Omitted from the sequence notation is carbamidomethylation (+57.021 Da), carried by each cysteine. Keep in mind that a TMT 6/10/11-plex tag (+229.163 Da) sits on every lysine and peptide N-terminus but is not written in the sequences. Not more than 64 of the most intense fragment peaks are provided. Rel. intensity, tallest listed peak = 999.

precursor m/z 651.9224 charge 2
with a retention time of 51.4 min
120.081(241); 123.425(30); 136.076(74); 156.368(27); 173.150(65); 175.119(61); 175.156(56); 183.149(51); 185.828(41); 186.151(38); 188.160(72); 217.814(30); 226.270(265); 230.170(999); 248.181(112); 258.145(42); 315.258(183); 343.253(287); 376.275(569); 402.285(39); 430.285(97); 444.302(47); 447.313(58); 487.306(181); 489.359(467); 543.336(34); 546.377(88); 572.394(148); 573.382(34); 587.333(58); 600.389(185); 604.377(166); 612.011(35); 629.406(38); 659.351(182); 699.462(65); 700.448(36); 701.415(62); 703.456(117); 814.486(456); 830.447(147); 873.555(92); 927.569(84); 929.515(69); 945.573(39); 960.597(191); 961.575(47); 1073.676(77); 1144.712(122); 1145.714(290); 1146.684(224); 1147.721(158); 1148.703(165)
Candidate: LSGIVDIK, 0.99
Elemental formula: C54[13C]8H109N11[15N]2O16
Mass error: -1.7 ppm
Backbone bonds with an ion: 7 of 7
From protein: Tudor domain-containing protein 3 (TDRD3, Q9H7E2)
Location: 36-43
Protein's organism: Homo sapiens
Neutral mass: 1301.830 Da
Residues whose order the peaks leave open: none
Fragment ions: 230.170 -> cleaved tag, 258.145 -> internal-SGI, 315.258 -> a(1), 343.253 -> b(1), 376.275 -> y(1), 430.285 -> b(2), 487.306 -> b(3), 489.359 -> y(2), 572.394 -> a(4), 600.389 -> b(4), 699.462 -> b(5), 703.456 -> y(4), 814.486 -> b(6), 873.555 -> y(6), 927.569 -> b(7), 960.597 -> y(7)

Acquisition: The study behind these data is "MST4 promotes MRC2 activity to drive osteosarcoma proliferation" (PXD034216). Species of origin: Homo sapiens. The study examines how the kinase MST4 drives osteosarcoma cell proliferation. SaOS-2 osteosarcoma cells overexpressing MST4 were compared with empty-vector control cells (three dish replicates each) by TMT-labelled quantitative proteomics, with follow-up PRM validation and siRNA knockdown of candidate proteins. The sample: strain: SaOS-2; material: osteosarcoma cells; tmt mix: MST4 overexpression and empty vector control, three replicates each. The peptides result from digestion with trypsin. The spectra come from Orbitrap Fusion, and fragmentation was by HCD.